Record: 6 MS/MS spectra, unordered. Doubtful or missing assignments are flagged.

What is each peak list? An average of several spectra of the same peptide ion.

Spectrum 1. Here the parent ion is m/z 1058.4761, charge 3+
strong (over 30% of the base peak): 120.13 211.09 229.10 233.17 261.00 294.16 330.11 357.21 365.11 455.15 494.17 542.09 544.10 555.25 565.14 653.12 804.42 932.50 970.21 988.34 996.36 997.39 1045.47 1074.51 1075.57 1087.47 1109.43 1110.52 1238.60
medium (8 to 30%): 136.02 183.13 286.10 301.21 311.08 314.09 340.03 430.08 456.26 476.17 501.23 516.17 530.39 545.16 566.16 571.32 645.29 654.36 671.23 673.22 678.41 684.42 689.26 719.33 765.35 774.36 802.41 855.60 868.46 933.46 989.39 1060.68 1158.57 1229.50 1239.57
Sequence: EVEDSELADVAAVSAGN[Deamidated]NYEIGNM[Oxidation]IAEAM[Oxidation]K
Estimated confidence: tentative
Competing matches: EVEDSELADVAAVSAGNN[Deamidated]YEIGNM[Oxidation]IAEAM[Oxidation]K - speculative; EVEDSELADVAAVSAGNNYEIGN[Deamidated]M[Oxidation]IAEAM[Oxidation]K - speculative
The peaks do not settle the modification site.
Fragment assignments (first sequence): y2+ at 294.16, y3+ at 365.11, y3++ at 183.13, y4+ at 494.17, y5+ at 565.14, y6+ at 678.41, y9+ at 996.36, y10+ at 1109.43, y10++ at 555.25, y11+ at 1238.60, b2+ at 229.10, b6+ at 689.26, b7+ at 802.41, b9+ at 988.34, b10+ at 1087.47, b11+ at 1158.57, b12+ at 1229.50, y4-H2O+ at 476.17, b2-H2O+ at 211.09, b4-H2O+ at 455.15, b6-H2O+ at 671.23, a3+ at 330.11, b3-H2O+ or y6++ at 340.03, imm(Y) at 136.02, y5+ isotope at 566.16, y9+ isotope at 997.39, y10+ isotope at 1110.52, y11+ isotope at 1239.57

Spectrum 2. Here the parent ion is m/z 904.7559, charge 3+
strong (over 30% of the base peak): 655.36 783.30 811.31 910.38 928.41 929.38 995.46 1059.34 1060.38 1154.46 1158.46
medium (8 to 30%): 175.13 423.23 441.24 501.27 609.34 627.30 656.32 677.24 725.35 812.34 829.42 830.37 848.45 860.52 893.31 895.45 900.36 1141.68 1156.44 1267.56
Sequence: AYHEQLSVPEITN[Deamidated]AVFEPSSM[Oxidation]M[Oxidation]AK
Estimated confidence: good
Modified residues: deamidation on N13, oxidation on M21 and oxidation on M22
Calculated monoisotopic mass: 2711.2459 Da
Bonds covered: 8 of 23
Fragment assignments: y7+ at 783.30, y9+ at 1059.34, y10+ at 1158.46, y16++ at 893.31, b4+ at 501.27, b7+ at 829.42, b8+ at 928.41, b10+ at 1154.46, b11+ at 1267.56, b6-NH3+ at 725.35, b7-H2O+ at 811.31, b8-H2O+ at 910.38, a8+ at 900.36, b8+ isotope at 929.38, y9+ isotope at 1060.38

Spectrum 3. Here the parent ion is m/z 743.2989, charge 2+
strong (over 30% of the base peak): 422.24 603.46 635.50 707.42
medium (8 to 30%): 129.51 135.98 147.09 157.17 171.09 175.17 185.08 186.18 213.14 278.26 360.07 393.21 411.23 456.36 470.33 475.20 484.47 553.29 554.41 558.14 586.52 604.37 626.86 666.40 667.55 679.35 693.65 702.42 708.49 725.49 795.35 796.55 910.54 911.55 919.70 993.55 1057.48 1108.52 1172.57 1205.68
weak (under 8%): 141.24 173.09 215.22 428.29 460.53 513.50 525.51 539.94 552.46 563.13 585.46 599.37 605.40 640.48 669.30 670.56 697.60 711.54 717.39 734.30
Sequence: ESPDM[Oxidation]DELMGSMK
Estimated confidence: firm
Modified residues: oxidation on M5
Calculated monoisotopic mass: 1484.5833 Da
Bonds covered: 10 of 12
Fragment assignments: y1+ at 147.09, y2+ at 278.26, y4+ at 422.24, y5+ at 553.29, y6+ at 666.40, y7+ at 795.35, y8+ at 910.54, y9+ at 1057.48, y10+ at 1172.57, y11++ at 635.50, b4-H2O+ at 411.23, b5-H2O+ at 558.14, prec-H2O++ at 734.30, y8+ isotope at 911.55

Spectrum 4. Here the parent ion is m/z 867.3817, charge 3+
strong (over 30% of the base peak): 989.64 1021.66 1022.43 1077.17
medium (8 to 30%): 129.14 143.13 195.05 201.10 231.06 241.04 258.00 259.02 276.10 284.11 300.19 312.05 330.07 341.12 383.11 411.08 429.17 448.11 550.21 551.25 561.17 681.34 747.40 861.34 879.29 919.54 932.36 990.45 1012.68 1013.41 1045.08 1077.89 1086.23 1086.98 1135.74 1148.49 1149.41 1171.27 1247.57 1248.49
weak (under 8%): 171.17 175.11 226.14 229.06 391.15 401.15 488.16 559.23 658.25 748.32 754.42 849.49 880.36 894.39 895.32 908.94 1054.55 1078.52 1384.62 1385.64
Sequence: EEAVEPQ[Deamidated]DM[Oxidation]VAHVSEANGELGDEK
Estimated confidence: good
Modified residues: deamidation on Q7 and oxidation on M9
Calculated monoisotopic mass: 2599.1232 Da
Bonds covered: 15 of 23
Fragment assignments: y2+ at 276.10, y3+ at 391.15, y4+ at 448.11, y5+ at 561.17, y7+ at 747.40, y8+ at 861.34, y9+ at 932.36, y11+ at 1148.49, y12+ at 1247.57, y13+ at 1384.62, y17++ at 908.94, y19++ at 1021.66, y20++ at 1086.23, y22++ at 1171.27, b2+ at 259.02, b3+ at 330.07, b4+ at 429.17, b20++ at 1077.17, y1-H2O+ at 129.14, y2-H2O+ at 258.00, b2-H2O+ at 241.04, b3-H2O+ at 312.05, b4-H2O+ at 411.08, a2+ at 231.06, a4+ at 401.15, y19-NH3++ or y19-H2O++ at 1013.41, y20-NH3++ or y20-H2O++ at 1077.89, y11+ isotope at 1149.41, y12+ isotope at 1248.49

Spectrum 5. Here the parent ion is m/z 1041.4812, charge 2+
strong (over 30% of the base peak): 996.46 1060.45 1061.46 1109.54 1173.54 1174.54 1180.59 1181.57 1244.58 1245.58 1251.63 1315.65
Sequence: ETM[Oxidation]EM[Oxidation]LAALGM[Oxidation]ADLPGVER
Estimated confidence: tentative
Fragment assignments: y10+ at 1060.45, y11+ at 1173.54, y12+ at 1244.58, y13+ at 1315.65, y10+ isotope at 1061.46, y11+ isotope at 1174.54, y12+ isotope at 1245.58

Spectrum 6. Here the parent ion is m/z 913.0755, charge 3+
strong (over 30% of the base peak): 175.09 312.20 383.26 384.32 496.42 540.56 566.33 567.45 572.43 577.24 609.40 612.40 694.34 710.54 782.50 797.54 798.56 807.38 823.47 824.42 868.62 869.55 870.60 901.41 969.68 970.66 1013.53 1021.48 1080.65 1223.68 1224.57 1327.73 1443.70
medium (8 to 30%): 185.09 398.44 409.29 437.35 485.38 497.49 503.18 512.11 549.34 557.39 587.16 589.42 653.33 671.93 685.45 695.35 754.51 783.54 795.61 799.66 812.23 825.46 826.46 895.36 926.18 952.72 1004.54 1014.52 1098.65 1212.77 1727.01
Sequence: ANNHEQ[Deamidated]EPTMAADDDQTASTIIAHR
Estimated confidence: fair
Competing matches: AN[Deamidated]NHEQEPTMAADDDQTASTIIAHR - speculative; ANN[Deamidated]HEQEPTMAADDDQTASTIIAHR - speculative; ANNHEQEPTMAADDDQ[Deamidated]TASTIIAHR - speculative
The peaks do not settle the modification site.
Fragment assignments (first sequence): y1+ at 175.09, y2+ at 312.20, y3+ at 383.26, y4+ at 496.42, y5+ at 609.40, y6+ at 710.54, y7+ at 797.54, y8+ at 868.62, y9+ at 969.68, y9++ at 485.38, y11+ at 1212.77, y12+ at 1327.73, b4+ at 437.35, b5+ at 566.33, b9++ at 512.11, b10++ at 577.24, b11+ at 1224.57, y10-NH3+ at 1080.65, b7-NH3+ at 807.38, b9-H2O+ at 1004.54, b14-H2O++ at 754.51, a4+ at 409.29, y10++ or b5-NH3+ at 549.34, b15-H2O++ or b15-NH3++ at 812.23, y4+ isotope at 497.49

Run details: Organism of origin: Zea mays. Note that fragmentation was by HCD. The fragment scans are low resolution (about ±0.5 m/z).